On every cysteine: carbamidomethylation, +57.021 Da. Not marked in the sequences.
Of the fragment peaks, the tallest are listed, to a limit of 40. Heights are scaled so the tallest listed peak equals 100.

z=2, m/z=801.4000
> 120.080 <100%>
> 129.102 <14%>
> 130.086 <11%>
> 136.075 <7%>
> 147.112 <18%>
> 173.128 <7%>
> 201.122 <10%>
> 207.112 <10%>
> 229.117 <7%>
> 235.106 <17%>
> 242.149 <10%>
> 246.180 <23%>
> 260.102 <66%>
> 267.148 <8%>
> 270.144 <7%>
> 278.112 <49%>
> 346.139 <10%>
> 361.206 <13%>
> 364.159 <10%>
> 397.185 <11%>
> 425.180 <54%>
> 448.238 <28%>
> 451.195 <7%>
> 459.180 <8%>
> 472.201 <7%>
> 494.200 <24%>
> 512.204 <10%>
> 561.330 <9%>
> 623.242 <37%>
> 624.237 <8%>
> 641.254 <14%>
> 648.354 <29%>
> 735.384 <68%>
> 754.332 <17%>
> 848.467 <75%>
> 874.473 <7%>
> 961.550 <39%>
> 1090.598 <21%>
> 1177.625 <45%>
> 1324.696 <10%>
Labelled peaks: 147.112 -> y1 +K, 246.180 -> y2 +V, 361.206 -> y3 +D, 448.238 -> y4 +S, 648.354 -> y6 +SI, 735.384 -> y7 +S, 848.467 -> y8 +I, 961.550 -> y9 +I, 1090.598 -> y10 +E, 1177.625 -> y11 +S, 1324.696 -> y12 +F, 278.112 -> b2 +[Carbamyl]-SF, 425.180 -> b3 +F, 641.254 -> b5 +SE, 754.332 -> b6 +I, 129.102 -> y1-H2O, 130.086 -> y1-NH3, 260.102 -> b2-H2O, 494.200 -> b4-H2O, 623.242 -> b5-H2O, 397.185 -> a3, 173.128 -> int(IS-CO), 201.122 -> int(IS), 207.112 -> int(FS-CO), 235.106 -> int(FS), 120.080 -> immonium F
Potential peptides:
  [Carbamyl]-SFFSEIISSISDVK [almost certain, 99%]
Molecular formula: C72H112N16O25
Precursor mass error: -8.1 ppm
Bond coverage: 11 of 13
Neutral mass: 1600.785 Da
Order not fixed by the main ion series: S1-F2, S9-I10

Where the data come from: Biological source: Homo sapiens. The sample: run type: fraction series; strain: HEK293; material: cells; dose: 1 mg peptide; fraction: 01. The proteins had been digested by trypsin. Tandem mass spectra were obtained by HCD.